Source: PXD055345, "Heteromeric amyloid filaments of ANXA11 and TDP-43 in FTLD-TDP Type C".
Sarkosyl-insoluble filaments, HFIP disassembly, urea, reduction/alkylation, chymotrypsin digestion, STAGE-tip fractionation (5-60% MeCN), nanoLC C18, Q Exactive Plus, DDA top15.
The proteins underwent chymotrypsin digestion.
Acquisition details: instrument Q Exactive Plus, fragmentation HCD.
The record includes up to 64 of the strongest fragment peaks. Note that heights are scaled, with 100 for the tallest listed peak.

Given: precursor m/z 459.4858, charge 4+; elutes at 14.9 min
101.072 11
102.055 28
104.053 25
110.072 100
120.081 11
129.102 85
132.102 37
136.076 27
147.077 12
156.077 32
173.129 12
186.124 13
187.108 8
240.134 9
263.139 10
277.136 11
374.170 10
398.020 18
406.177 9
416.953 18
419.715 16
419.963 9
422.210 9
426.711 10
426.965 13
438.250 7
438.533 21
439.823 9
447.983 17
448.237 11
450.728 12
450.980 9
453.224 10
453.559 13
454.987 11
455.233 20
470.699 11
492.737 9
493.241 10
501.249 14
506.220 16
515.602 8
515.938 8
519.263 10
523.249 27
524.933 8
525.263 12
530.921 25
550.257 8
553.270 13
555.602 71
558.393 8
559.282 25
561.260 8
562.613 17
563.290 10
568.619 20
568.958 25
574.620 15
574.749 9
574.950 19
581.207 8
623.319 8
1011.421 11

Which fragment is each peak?
y(1) = 132.102, y(5) = 558.393, b(4) = 553.270, b(4)++ = 277.136, b(6)++ = 406.177, b(7)++ = 470.699, b(8) = 1011.421, b(8)++ = 506.220, b(9)++ = 574.749, b(13)+++ = 530.921, b(14)+++ = 568.619, parent-H2O++++ = 454.987, parent-NH3++++ = 455.233, imm. Q = 101.072, imm. E = 102.055, imm. M = 104.053, imm. H = 110.072, b(14)+++ isotope = 568.958

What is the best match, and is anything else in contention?
MQRHEEEAHEKGKIL (0.99)

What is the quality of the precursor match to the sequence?
The error is -0.8 ppm relative to the theoretical m/z of 459.4862.